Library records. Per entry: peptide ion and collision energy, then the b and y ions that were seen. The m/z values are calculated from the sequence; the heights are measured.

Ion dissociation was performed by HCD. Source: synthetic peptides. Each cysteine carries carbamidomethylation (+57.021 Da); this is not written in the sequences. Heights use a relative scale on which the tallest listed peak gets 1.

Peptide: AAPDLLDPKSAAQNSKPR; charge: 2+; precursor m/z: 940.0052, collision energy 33
<pre>
143.081 -- 0.01 b2
175.119 -- 0.03 y1
240.134 -- 0.01 b3
272.172 -- 0.08 y2
355.161 -- 0.05 b4
400.267 -- 0.02 y3
468.245 -- 0.10 b5
479.757 -- 0.02 y9++
487.299 -- 0.03 y4
543.804 -- 0.03 y10++
581.329 -- 0.04 b6
592.331 -- 0.36 y11++
601.342 -- 0.03 y5
649.844 -- 0.03 y12++
696.356 -- 0.04 b7
706.386 -- 0.03 y13++
729.400 -- 0.03 y6
762.928 -- 0.08 y14++
800.437 -- 0.07 y7
820.442 -- 0.01 y15++
868.968 -- 0.30 y16++
871.474 -- 0.08 y8
904.487 -- 0.03 y17++
958.506 -- 0.20 y9
1086.601 -- 0.04 y10
1183.654 -- 1.00 y11
1298.681 -- 0.22 y12
1411.765 -- 0.09 y13
1524.849 -- 0.01 y14
1639.876 -- 0.01 y15
</pre>

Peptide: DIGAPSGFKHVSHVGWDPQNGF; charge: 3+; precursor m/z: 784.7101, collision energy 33
<pre>
166.086 -- 0.20 y1
223.108 -- 0.20 y2
229.118 -- 0.45 b2
286.140 -- 1.00 b3
337.151 -- 0.09 y3
357.177 -- 0.16 b4
465.209 -- 0.02 y4
562.262 -- 0.25 y5
667.336 -- 0.02 b13++
677.289 -- 0.02 y6
716.870 -- 0.02 b14++
745.381 -- 0.02 b15++
838.421 -- 0.02 b16++
895.934 -- 0.10 b17++
998.477 -- 0.04 y18++
1008.490 -- 0.03 b19++
1062.506 -- 0.02 y20++
</pre>

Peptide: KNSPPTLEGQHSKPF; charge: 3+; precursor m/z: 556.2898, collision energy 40
<pre>
166.086 -- 0.02 y1
243.145 -- 0.10 b2
262.645 -- 0.01 b5++
263.139 -- 1.00 y2
308.166 -- 0.07 y5++
330.177 -- 0.09 b3
391.234 -- 0.11 y3
400.706 -- 0.03 y7++
427.230 -- 0.09 b4
465.227 -- 0.02 y8++
478.266 -- 0.08 y4
521.769 -- 0.01 y9++
572.293 -- 0.02 y10++
595.302 -- 0.03 b11++
615.325 -- 0.07 y5
620.820 -- 0.05 y11++
625.330 -- 0.14 b6
669.346 -- 0.09 y12++
738.414 -- 0.05 b7
800.405 -- 0.05 y7
867.457 -- 0.02 b8
924.479 -- 0.01 b9
929.448 -- 0.06 y8
1042.532 -- 0.03 y9
1052.537 -- 0.02 b10
1143.579 -- 0.03 y10
1240.632 -- 0.06 y11
</pre>

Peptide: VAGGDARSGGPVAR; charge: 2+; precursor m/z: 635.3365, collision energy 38
<pre>
171.113 -- 0.16 b2
175.119 -- 0.38 y1
228.134 -- 0.01 b3
246.156 -- 0.04 y2
400.230 -- 0.02 y8++
414.702 -- 0.02 b10++
435.749 -- 1.00 y9++
442.277 -- 0.03 y4
463.228 -- 0.02 b11++
493.262 -- 0.02 y10++
499.299 -- 0.04 y5
521.773 -- 0.02 y11++
550.284 -- 0.05 y12++
556.320 -- 0.11 y6
585.802 -- 0.05 y13++
627.321 -- 0.09 b7
643.352 -- 0.27 y7
771.374 -- 0.02 b9
828.396 -- 0.11 b10
925.449 -- 0.05 b11
1024.517 -- 0.07 b12
1095.554 -- 0.09 b13
</pre>

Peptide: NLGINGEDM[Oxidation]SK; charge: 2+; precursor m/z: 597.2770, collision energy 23
<pre>
228.134 -- 0.53 b2
234.145 -- 0.03 y2
285.156 -- 0.35 b3
381.180 -- 0.01 y3
398.240 -- 0.17 b4
483.713 -- 0.03 y9++
496.207 -- 0.04 y4
512.283 -- 0.05 b5
540.255 -- 0.17 y10++
625.250 -- 0.03 y5
682.271 -- 0.21 y6
796.314 -- 0.64 y7
909.398 -- 0.14 y8
966.420 -- 1.00 y9
</pre>

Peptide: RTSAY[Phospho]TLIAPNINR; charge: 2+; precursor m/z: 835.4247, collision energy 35
<pre>
175.119 -- 0.85 y1
258.156 -- 0.38 b2
289.162 -- 0.11 y2
345.188 -- 0.30 b3
613.342 -- 1.00 y5
684.379 -- 0.97 y6
760.303 -- 0.11 b6
797.463 -- 0.38 y7
910.547 -- 0.17 y8
986.471 -- 0.69 b8
1011.595 -- 0.17 y9
1057.508 -- 1.00 b9
1268.604 -- 0.16 b11
1325.661 -- 0.30 y11
1412.693 -- 0.46 y12
1513.741 -- 0.14 y13
</pre>